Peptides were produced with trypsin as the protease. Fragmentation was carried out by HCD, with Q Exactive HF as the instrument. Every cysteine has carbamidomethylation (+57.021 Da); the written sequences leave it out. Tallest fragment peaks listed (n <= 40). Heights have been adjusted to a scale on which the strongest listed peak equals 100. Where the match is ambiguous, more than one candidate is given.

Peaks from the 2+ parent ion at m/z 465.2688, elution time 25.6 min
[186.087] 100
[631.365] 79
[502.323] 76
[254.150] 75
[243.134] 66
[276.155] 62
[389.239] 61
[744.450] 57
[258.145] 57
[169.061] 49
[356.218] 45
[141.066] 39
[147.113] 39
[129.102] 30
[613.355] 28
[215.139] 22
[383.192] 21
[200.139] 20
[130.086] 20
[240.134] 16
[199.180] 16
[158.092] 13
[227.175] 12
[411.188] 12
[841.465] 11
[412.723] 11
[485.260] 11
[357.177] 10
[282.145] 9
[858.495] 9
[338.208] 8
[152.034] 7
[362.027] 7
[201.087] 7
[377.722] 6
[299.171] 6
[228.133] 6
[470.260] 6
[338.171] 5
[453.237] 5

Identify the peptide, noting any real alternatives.
- ANIEIIEK [0.99]

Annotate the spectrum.
y1 +K: 147.11
y2 +E: 276.16
y3 +I: 389.24
y4 +I: 502.32
y5 +E: 631.37
y6 +I: 744.45
y7 +N: 858.50
b2 +AN: 186.09
b3 +I: 299.17
y1-18: 129.10
y1-17: 130.09
y2-18: 258.15
y5-18: 613.36
y7-17: 841.47
b2-17: 169.06
b3-17: 282.15
b4-17: 411.19
a2: 158.09
internal-II-28: 199.18
internal-NI-28: 200.14
internal-IE-28: 215.14
internal-II: 227.18
internal-NI: 228.13
internal-IE: 243.13
internal-IEI-18: 338.21
internal-IEI: 356.22
internal-NIE: 357.18
internal-NIEI: 470.26
internal-EIIE: 485.26

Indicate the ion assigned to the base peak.
For m/z 186.087, the assignment is b2: the first 2 residues (AN), charge 1+.

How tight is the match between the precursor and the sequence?
Theory gives m/z 465.2687; the error is then +0.1 ppm.